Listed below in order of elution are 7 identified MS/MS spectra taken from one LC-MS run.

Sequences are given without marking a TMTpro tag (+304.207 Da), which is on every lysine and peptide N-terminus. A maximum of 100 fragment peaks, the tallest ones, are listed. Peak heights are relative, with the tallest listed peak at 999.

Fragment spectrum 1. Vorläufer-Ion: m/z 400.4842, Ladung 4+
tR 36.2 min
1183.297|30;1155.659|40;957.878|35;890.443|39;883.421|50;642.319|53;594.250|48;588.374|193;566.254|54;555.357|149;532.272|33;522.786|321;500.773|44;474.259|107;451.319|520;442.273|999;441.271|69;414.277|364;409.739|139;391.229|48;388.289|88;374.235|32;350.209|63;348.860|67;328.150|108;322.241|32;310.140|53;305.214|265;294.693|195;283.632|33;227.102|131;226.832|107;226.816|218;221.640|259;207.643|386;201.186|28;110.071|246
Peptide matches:
1) HLPETEHK (confidence 99%)
Identified fragments: 451.319: y1, 588.374: y2, 294.693: y2^2, 409.739: y4^2, 474.259: y5^2, 522.786: y6^2, 348.860: y6^3, 442.273: b1, 221.640: b1^2, 555.357: b2, 391.229: b4^2, 350.209: y3-H2O^2, 414.277: a1, 227.102: internal-PE, 310.140: internal-PET-H2O, 328.150: internal-PET, 594.250: internal-PETEH, 110.071: Imm-H, 305.214: tag ion

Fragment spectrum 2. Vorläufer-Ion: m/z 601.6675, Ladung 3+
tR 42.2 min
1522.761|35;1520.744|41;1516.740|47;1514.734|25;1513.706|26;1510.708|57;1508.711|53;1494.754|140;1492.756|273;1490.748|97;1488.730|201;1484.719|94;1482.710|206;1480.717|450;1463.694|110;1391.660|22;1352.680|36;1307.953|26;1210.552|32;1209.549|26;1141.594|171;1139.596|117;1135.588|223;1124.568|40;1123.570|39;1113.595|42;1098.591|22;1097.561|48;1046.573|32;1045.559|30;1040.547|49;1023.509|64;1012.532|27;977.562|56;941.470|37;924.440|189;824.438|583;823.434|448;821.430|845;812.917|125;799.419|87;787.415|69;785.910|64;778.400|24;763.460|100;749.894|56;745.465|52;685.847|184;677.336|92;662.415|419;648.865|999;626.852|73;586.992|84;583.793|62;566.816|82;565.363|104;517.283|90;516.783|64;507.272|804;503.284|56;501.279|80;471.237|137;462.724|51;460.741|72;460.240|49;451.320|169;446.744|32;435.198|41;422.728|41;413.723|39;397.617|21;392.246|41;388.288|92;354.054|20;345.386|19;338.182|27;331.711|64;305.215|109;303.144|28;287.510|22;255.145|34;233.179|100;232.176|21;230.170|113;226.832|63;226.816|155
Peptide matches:
1) SDYRDVTPNK (confidence 99%)
Identified fragments: 451.320: y1, 565.363: y2, 662.415: y3, 331.711: y3^2, 763.460: y4, 977.562: y6, 648.865: y8^2, 392.246: b1, 507.272: b2, 413.723: b4^2, 941.470: b5, 471.237: b5^2, 1040.547: b6, 1141.594: b7, 1352.680: b9, 924.440: b5-NH3, 462.724: b5-NH3^2, 1023.509: b6-NH3, 1123.570: b7-H2O, 1124.568: b7-NH3, 1012.532: a6, 435.198: internal-DYR, 305.215: tag ion

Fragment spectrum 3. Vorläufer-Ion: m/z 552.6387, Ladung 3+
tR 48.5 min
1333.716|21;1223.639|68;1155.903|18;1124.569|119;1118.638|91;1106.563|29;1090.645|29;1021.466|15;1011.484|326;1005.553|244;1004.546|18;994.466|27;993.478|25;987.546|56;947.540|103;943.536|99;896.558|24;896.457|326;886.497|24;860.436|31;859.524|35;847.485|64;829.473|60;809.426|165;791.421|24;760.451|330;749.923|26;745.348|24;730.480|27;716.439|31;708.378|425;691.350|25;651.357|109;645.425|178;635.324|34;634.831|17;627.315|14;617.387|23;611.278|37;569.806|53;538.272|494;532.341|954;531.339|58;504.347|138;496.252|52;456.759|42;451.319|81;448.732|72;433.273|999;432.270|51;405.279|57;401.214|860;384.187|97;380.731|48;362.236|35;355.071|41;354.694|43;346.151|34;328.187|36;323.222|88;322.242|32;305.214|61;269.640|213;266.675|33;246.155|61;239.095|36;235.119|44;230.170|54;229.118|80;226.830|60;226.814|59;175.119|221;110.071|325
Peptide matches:
1) QVLDSTGIHPER (confidence 99%)
Identified fragments: 175.119: y1, 401.214: y3, 538.272: y4, 269.640: y4^2, 651.357: y5, 708.378: y6, 354.694: y6^2, 809.426: y7, 896.457: y8, 448.732: y8^2, 1011.484: y9, 1124.569: y10, 1223.639: y11, 433.273: b1, 532.341: b2, 645.425: b3, 760.451: b4, 847.485: b5, 1005.553: b7, 1118.638: b8, 384.187: y3-NH3, 691.350: y6-NH3, 791.421: y7-H2O, 993.478: y9-H2O, 994.466: y9-NH3, 1106.563: y10-H2O, 829.473: b5-H2O, 987.546: b7-H2O, 405.279: a1, 504.347: a2, 1090.645: a8, 229.118: internal-LD, 235.119: internal-HP, 328.187: internal-VLD, 110.071: Imm-H, 305.214: tag ion

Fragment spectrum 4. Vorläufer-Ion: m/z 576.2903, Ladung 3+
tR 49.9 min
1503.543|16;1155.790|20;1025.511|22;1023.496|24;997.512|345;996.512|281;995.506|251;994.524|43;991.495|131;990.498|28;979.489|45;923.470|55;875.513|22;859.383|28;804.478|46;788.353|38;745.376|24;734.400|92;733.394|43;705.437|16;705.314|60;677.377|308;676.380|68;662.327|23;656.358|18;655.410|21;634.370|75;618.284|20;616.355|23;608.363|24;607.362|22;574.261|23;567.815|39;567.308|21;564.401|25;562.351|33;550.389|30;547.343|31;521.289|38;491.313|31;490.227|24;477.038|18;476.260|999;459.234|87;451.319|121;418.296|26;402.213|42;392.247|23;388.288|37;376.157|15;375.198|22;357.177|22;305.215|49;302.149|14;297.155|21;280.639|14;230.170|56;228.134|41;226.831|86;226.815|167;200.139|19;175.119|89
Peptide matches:
1) LESVAAM[+15.9949]SQDEAR (confidence 90%)
Identified fragments: 175.119: y1, 375.198: y3, 490.227: y4, 618.284: y5, 705.314: y6, 418.296: b1, 547.343: b2, 634.370: b3, 804.478: b5, 875.513: b6, 788.353: y7-CH4SO, 859.383: y8-CH4SO, 616.355: b3-H2O, 305.215: tag ion

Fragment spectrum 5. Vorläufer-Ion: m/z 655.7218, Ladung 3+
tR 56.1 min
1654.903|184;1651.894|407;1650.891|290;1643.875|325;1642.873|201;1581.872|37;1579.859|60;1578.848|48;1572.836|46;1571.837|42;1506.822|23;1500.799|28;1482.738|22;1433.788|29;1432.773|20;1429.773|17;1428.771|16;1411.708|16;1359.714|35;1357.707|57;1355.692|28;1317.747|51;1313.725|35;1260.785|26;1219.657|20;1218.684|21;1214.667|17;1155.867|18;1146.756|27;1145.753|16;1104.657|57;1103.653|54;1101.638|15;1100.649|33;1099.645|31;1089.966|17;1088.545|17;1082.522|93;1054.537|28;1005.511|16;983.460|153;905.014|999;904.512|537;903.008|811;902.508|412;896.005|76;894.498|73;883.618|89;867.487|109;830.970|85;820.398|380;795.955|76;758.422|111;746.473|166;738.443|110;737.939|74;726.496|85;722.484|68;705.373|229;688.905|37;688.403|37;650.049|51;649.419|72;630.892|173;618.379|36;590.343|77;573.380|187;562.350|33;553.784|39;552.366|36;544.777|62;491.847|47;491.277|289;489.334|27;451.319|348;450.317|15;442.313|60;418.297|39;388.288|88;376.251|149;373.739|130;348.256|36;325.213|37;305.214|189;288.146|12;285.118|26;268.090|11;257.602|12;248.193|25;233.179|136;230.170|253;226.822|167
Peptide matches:
1) ADVDDYVKK (confidence 99%)
Identified fragments: 451.319: y1, 883.618: y2, 442.313: y2^2, 491.847: y3^2, 1145.753: y4, 573.380: y4^2, 1260.785: y5, 630.892: y5^2, 688.403: y6^2, 737.939: y7^2, 376.251: b1, 491.277: b2, 590.343: b3, 705.373: b4, 820.398: b5, 983.460: b6, 1082.522: b7, 348.256: a1, 562.350: a3, 1054.537: a7, 650.049: prec-NH3^3, 305.214: tag ion, 688.905: y6^2 iso1, 738.443: y7^2 iso1
Further peaks fit a co-eluting peptide: IAEGESNTLPPTK [z=3] - 489.334: b2, 552.366: y2, 618.379: b3, 649.419: y3, 746.473: y4, 1005.511: b7

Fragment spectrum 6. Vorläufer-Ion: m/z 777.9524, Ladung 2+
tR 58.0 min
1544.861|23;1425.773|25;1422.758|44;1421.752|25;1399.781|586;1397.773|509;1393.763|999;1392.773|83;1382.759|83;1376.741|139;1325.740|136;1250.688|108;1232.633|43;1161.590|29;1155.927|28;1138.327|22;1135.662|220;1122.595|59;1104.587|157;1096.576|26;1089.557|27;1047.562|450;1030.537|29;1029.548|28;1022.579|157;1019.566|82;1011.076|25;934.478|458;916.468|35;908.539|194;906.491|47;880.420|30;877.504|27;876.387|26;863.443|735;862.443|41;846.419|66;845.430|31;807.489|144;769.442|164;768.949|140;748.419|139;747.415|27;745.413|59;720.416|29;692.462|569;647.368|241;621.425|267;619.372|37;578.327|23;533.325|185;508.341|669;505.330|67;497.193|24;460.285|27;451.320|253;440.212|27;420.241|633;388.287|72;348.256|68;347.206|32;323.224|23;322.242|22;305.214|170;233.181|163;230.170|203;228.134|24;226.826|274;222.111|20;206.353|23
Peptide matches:
1) DLNTDALGK (confidence 99%)
Identified fragments: 451.320: y1, 508.341: y2, 621.425: y3, 692.462: y4, 807.489: y5, 908.539: y6, 1022.579: y7, 1135.662: y8, 420.241: b1, 533.325: b2, 647.368: b3, 748.419: b4, 863.443: b5, 934.478: b6, 1047.562: b7, 1104.587: b8, 845.430: b5-H2O, 846.419: b5-NH3, 916.468: b6-H2O, 1029.548: b7-H2O, 1030.537: b7-NH3, 505.330: a2, 619.372: a3, 720.416: a4, 906.491: a6, 1019.566: a7, 768.949: prec-H2O^2, 769.442: prec-NH3^2, 228.134: internal-LN, 305.214: tag ion

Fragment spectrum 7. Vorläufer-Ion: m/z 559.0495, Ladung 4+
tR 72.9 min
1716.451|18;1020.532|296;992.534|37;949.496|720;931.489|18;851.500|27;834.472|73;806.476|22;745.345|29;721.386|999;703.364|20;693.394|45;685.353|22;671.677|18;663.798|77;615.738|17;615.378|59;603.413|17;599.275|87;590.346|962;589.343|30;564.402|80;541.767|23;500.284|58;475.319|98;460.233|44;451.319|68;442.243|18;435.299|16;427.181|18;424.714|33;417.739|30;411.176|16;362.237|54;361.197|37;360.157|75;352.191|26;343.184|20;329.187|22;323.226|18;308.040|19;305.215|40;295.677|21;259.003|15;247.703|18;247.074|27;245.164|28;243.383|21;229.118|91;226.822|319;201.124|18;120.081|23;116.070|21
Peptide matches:
1) QDHYAYDEFPVLK (confidence 90%)
Identified fragments: 451.319: y1, 564.402: y2, 693.394: y9^2, 685.353: b3, 343.184: b3^2, 424.714: b4^2, 460.233: b5^2, 541.767: b6^2, 599.275: b7^2, 663.798: b8^2, 120.081: Imm-F, 305.215: tag ion

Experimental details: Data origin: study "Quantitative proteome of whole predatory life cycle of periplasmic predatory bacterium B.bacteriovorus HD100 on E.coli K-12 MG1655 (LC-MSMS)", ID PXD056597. Derived from Bdellovibrio bacteriovorus HD100. Sample details: strain: HD100 and K-12 MG1655; material: cell pellet; genotype: wild type; medium: Ca/HEPES buffer. Proteolytic enzyme: trypsin. The data come from Orbitrap Fusion Lumos.